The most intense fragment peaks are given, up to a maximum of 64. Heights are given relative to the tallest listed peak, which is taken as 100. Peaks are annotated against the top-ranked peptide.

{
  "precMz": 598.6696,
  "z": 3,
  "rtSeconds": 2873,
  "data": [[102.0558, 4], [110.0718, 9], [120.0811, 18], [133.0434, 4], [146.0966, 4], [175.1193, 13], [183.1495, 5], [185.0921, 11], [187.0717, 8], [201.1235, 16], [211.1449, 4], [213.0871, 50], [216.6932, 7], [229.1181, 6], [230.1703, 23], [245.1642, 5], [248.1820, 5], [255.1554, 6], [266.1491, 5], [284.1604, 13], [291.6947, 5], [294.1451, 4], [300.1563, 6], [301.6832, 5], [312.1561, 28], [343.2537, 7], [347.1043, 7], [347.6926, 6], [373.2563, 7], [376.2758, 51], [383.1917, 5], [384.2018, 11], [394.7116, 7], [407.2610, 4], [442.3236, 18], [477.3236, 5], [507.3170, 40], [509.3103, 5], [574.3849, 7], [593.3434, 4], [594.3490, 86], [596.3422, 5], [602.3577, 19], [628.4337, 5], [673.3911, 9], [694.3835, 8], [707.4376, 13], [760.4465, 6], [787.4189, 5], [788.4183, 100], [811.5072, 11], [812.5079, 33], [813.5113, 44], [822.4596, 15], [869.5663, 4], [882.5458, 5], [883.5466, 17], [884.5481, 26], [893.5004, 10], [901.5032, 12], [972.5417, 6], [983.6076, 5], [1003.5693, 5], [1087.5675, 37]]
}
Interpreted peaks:
* 376.2758 = y(1)
* 507.3170 = y(2)
* 594.3490 = y(3)
* 707.4376 = y(4)
* 822.4596 = y(5)
* 893.5004 = y(6)
* 343.2537 = b(1)
* 442.3236 = b(2)
* 602.3577 = b(3)
* 673.3911 = b(4)
* 788.4183 = b(5)
* 901.5032 = b(6)
* 972.5417 = b(7)
* 1087.5675 = b(8)
* 187.0717 = internal AD
* 201.1235 = internal IS
* 229.1181 = internal DI
* 300.1563 = internal ADI
* 347.1043 = internal C[Carbamidomethyl]AD
* 133.0434 = immonium C(cam)
* 230.1703 = whole tag
Proposed peptide: [TMT6plex]-LVC[Carbamidomethyl]ADIADISMK[TMT6plex]
ID confidence: 99%
Theoretical neutral mass: 1792.9833 Da
Intensity explained: 53%
Protein match: mRNA cap guanine-N(7) methyltransferase (Rnmt, Q5U2U7)
Position in protein: 208-219
Taxon: Rattus norvegicus
Neutral mass: 1792.987 Da

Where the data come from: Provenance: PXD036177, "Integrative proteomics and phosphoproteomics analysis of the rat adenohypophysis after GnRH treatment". Material from Rattus norvegicus was analysed. The sample: material: adenohypophysis; multiplexed conditions: negative control and GnRH (gonadorelin) treated. Proteins were proteolysed with trypsin. The measurements used Q Exactive HF as the mass spectrometer and HCD for fragmentation.